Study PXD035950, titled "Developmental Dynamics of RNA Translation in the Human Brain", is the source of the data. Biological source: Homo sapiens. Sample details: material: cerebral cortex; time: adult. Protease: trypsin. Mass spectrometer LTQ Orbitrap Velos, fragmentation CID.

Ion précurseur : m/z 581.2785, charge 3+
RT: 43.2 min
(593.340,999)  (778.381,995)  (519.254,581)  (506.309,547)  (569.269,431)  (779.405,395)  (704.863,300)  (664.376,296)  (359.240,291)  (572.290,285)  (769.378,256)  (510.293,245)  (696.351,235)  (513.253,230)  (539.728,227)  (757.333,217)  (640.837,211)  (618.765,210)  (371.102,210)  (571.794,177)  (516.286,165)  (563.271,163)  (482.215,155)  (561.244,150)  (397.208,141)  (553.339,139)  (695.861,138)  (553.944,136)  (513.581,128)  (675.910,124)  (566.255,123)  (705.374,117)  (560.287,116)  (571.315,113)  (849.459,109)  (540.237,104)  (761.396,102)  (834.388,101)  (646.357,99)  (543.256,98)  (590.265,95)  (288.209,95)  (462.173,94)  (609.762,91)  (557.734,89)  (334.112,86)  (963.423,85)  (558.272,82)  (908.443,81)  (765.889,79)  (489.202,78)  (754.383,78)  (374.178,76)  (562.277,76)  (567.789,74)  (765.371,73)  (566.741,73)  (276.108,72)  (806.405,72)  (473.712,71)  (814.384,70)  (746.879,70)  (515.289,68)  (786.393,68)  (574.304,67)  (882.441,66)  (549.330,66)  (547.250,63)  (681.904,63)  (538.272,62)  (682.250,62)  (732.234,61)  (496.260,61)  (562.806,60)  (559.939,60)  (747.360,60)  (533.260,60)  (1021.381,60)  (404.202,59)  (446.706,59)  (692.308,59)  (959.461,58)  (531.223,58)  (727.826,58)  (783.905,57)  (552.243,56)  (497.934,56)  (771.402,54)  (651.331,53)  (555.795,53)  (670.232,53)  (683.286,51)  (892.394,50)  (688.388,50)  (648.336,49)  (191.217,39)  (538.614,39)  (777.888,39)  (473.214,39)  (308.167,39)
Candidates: {"GQ(+0.98)M(+15.99)QKPFEDASFALR": "very strong"}
Mods: deamidation on Q2 and oxidation on M3
Elemental formula: C76H116N20O25S
Calculated mass: 1740.8141 Da
Error: -0.3 ppm
Backbone bonds with an ion: 11 of 14
Protein match: Peptidyl-prolyl cis-trans isomerase NIMA-interacting 1 (PIN1, Q13526)
Species: Homo sapiens
Neutral mass: 1740.814 Da
Annotated peaks: 334.112 is b_3, 359.240 is y_3, 462.173 is b_4, 473.214 is b_8-H2O++, 482.215 is b_8++, 506.309 is y_4, 519.254 is y_9-H2O++, 531.223 is b_9-NH3++, 539.728 is b_9++, 566.741 is b_10-NH3++, 567.789 is y_10-H2O++, 590.265 is b_5, 593.340 is y_5, 609.762 is b_11-H2O++, 618.765 is b_11++, 640.837 is y_11++, 646.357 is y_6-H2O, 664.376 is y_6, 683.286 is b_12-H2O++, 692.308 is b_12++, 695.861 is y_12-H2O++, 696.351 is y_12-NH3++, 704.863 is y_12++, 727.826 is b_13++, 761.396 is y_7-H2O, 769.378 is y_13-H2O++, 778.381 is y_13++, 779.405 is y_7, 834.388 is b_7, 908.443 is y_8, 963.423 is b_8